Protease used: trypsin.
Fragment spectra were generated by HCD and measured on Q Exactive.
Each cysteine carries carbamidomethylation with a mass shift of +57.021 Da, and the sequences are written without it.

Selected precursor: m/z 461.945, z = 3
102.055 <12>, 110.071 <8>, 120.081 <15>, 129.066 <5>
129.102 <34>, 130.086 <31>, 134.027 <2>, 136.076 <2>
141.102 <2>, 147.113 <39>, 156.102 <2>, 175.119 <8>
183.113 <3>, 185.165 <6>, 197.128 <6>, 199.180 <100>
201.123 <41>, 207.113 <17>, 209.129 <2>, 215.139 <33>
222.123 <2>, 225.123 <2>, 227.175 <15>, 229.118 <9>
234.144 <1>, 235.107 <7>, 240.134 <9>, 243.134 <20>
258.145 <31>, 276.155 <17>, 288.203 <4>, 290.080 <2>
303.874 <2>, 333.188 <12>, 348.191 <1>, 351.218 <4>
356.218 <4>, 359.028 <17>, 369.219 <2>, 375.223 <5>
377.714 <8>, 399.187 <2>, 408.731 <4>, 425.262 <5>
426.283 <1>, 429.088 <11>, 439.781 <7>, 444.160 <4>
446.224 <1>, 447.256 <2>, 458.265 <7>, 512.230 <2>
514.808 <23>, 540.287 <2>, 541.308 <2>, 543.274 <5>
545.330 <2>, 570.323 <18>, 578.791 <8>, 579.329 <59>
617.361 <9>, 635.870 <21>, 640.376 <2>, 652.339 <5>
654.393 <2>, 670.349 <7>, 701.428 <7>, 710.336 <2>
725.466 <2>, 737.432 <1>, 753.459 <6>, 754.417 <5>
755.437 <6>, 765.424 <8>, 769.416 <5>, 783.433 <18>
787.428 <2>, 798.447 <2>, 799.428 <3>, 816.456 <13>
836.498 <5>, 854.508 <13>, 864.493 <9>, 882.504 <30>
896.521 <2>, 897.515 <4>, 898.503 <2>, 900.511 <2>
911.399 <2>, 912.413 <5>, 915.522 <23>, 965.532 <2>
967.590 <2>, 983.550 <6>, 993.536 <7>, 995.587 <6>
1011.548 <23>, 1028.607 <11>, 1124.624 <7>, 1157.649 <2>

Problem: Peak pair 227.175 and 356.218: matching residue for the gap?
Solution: The spacing of 129.043 matches glutamate (E), whose residue mass is 129.043.

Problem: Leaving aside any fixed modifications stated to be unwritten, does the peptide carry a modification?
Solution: Nope.

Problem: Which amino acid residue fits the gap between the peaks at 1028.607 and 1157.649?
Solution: The interval measures 129.042 and matches glutamate (E), residue mass 129.043.

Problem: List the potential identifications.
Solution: LIELVDRGLVEK (near certain, 99%)

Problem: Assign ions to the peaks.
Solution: 102.055 Imm-E; 129.102 y1-H2O; 130.086 y1-NH3; 147.113 y1; 199.180 a2; 201.123 int. VE-CO; 215.139 int. IE-CO; 225.123 int. IE-H2O; 227.175 b2; 229.118 int. VE; 243.134 int. IE; 258.145 y2-H2O; 276.155 y2; 351.218 y6++; 356.218 b3; 375.223 y3; 408.731 y7++; 426.283 int. RGLV; 458.265 y8++; 514.808 y9++; 545.330 y5; 570.323 y10-H2O++; 579.329 y10++; 635.870 y11++; 701.428 y6; 798.447 y7-H2O; 799.428 y7-NH3; 816.456 y7; 896.521 b8; 897.515 y8-H2O; 898.503 y8-NH3; 915.522 y8; 1028.607 y9; 1157.649 y10

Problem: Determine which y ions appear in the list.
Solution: y1, y2, y3, y5, y6, y7, y8, y9, y10 and y11.

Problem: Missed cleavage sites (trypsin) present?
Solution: 1 missed: after R7.